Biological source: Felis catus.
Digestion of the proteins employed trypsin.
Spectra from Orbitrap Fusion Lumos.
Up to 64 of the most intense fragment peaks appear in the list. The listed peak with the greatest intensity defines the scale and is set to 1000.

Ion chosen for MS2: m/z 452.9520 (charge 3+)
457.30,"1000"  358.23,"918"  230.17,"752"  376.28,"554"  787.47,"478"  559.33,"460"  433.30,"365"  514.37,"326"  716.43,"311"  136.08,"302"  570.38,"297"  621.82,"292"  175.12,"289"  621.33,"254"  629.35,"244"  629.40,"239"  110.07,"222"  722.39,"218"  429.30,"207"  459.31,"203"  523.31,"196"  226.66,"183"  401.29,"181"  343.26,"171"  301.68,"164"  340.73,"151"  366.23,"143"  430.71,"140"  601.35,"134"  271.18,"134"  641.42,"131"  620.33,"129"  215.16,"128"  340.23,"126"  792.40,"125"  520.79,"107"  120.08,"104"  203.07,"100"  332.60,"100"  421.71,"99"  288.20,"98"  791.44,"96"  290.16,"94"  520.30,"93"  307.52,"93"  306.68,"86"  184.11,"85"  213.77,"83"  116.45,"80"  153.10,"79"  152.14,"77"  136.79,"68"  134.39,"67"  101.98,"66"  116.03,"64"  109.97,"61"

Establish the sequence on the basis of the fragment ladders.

The precursor ion (m/z 452.9520, charge 3+) has a neutral mass of 1355.834 Da.

Take water plus a proton (19.018) as the start and read the y series from the C-terminus:
y1 175.12: +156.10 = R
y2 288.20: +113.08 = L/I
y3 401.29: +113.09 = L/I
y4 514.37: +113.08 = L/I
y5 629.40: +115.03 = D
y6 716.43: +87.03 = S
y7 787.47: +71.04 = A
Remaining mass between the last y ion and MH+: 569.37 = residues not identified by this step

Stepping through the b ions from the N-terminus, beginning from a proton (1.007):
b1 358.23: +357.22 = Q with the terminal +229.16
b2 457.30: +99.07 = V
b3 570.38: +113.08 = L/I
b4 641.42: +71.04 = A

Answer: the peptide is (+229.16)-QVIASDLILR, with calculated mass 1355.834 Da. These steps cannot tell L from I.

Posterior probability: 0.99
Peaks accounted for: 175.12: y1, 230.17: tag ion, 271.18: y2-NH3, 288.20: y2, 358.23: b1, 401.29: y3, 429.30: a2, 457.30: b2, 514.37: y4, 570.38: b3, 629.40: y5, 641.42: b4, 716.43: y6, 787.47: y7